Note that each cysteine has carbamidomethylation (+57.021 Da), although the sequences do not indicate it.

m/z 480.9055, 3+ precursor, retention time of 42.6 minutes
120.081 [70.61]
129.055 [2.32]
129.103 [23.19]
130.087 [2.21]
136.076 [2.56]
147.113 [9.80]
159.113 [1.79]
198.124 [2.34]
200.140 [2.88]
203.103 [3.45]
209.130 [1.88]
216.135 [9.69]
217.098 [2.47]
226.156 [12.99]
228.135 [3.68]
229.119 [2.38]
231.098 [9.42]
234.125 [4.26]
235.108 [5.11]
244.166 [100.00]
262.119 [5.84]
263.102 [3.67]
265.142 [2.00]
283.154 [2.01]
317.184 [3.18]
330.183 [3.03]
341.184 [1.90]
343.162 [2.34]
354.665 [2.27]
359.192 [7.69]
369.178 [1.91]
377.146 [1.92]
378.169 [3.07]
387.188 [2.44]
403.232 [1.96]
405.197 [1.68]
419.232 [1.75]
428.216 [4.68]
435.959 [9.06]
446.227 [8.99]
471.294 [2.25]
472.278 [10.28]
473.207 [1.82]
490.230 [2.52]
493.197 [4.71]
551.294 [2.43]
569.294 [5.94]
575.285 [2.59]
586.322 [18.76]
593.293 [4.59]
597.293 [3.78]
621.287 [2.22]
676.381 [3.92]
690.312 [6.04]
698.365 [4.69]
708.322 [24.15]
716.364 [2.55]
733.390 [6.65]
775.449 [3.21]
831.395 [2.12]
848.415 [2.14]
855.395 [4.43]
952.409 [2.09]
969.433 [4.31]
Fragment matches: {"147.113": "y1", "244.166": "y2", "359.192": "y3", "472.278": "y4", "586.322": "y5", "733.390": "y6", "848.415": "y7", "216.135": "b2", "317.184": "b3", "446.227": "b4", "593.293": "b5", "708.322": "b6", "354.665": "b6^2+", "855.395": "b7", "969.433": "b8", "129.103": "y1-H2O", "130.087": "y1-NH3", "226.156": "y2-H2O", "341.184": "y3-H2O", "569.294": "y5-NH3", "716.364": "y6-NH3", "831.395": "y7-NH3", "198.124": "b2-H2O", "428.216": "b4-H2O", "575.285": "b5-H2O", "690.312": "b6-H2O", "952.409": "b8-NH3", "200.140": "NI-CO internal", "203.103": "TE-CO internal", "228.135": "NI internal", "229.119": "ID internal", "231.098": "TE internal", "234.125": "FN-CO internal", "235.108": "FD-CO internal", "262.119": "FN internal", "263.102": "FD internal", "343.162": "NID internal", "377.146": "DFN internal", "378.169": "TEF internal", "490.230": "DFNI internal", "493.197": "TEFD internal", "120.081": "imm(F)"}
Rank 1: SKTEFDFNIDPK, probability 99%
Formula: C65H97N15O22
Bond coverage: 10 of 11
From protein: Cyclin-dependent kinase-like 5 (CDKL5, O76039)
Species: Homo sapiens
Measured neutral mass: 1439.695 Da
Order taken from the database: S1-K2

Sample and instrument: Organism of origin: Homo sapiens. Enzyme used for proteolysis: trypsin. Note that fragmentation was by HCD.